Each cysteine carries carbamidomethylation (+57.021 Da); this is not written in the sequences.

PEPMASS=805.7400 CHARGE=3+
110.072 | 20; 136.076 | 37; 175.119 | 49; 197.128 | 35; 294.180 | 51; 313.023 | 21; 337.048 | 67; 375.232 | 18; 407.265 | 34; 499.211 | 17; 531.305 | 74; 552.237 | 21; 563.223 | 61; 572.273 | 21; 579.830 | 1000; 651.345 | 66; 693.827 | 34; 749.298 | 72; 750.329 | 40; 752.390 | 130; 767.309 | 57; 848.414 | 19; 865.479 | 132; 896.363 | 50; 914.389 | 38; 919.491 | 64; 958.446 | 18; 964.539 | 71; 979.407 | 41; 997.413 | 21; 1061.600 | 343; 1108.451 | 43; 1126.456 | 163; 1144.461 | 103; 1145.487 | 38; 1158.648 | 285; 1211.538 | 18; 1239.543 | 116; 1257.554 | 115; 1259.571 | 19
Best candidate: (+42.01)-SGQEHWFTELPPVLTFELSR [confident]
Mods: acetylation on the N-terminus | Calculated mass: 2414.1907 Da | Explained intensity: 86% | Protein match: Ubiquitin carboxyl-terminal hydrolase 25 (USP25, Q9UHP3) | Protein's organism: Homo sapiens | Precursor neutral mass: 2414.198 Da | Order not shown by the fragments: S1-W6, T8-E9, F16-E17, L18-S19
Labelled peaks: 110.07: Imm-H; 175.12: y1; 197.13: internal-PV; 294.18: internal-PPV; 375.23: y3; 407.27: internal-LPPV; 499.21: b8-H2O 2+; 531.31: y9 2+; 563.22: b5-H2O; 579.83: y10 2+; 651.35: y5; 749.30: b6-H2O; 752.39: y6; 767.31: b6; 865.48: y7; 896.36: b7-H2O; 914.39: b7; 964.54: y8; 997.41: b8-H2O; 1061.60: y9; 1126.46: b9-H2O; 1144.46: b9; 1158.65: y10; 1239.54: b10-H2O; 1257.55: b10

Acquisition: The sample was taken from Homo sapiens. Proteolysis: trypsin. The spectra were recorded with HCD fragmentation.